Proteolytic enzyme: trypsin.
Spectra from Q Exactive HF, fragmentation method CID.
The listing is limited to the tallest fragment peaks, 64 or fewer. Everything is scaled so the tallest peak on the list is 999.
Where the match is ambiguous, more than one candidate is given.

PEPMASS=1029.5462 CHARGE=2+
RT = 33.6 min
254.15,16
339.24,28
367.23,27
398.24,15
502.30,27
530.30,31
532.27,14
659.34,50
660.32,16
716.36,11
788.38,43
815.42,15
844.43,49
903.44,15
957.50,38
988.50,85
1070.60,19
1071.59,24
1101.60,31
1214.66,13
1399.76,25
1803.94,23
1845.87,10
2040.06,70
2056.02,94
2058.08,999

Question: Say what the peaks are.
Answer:
254.15,b3+
339.24,a4+
367.23,b4+
502.30,a5+
530.30,b5+
532.27,y4+
659.34,b6+
660.32,y5+
716.36,b7+
788.38,y6+
844.43,b8+
957.50,b9+
988.50,y8+
1070.60,b10+
1071.59,b10+ 13C
1101.60,y9+
1214.66,y10+
1399.76,y12+
2058.08,prec+

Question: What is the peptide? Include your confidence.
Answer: PGVIYEGQLISIQQYGHR
Confidence: high, 99%
Alternative assignments: n/a

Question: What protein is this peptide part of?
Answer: Fibronectin (Fn1, P11276), residues 673 to 690.

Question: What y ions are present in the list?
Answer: y4, y5, y6, y8, y9, y10 and y12.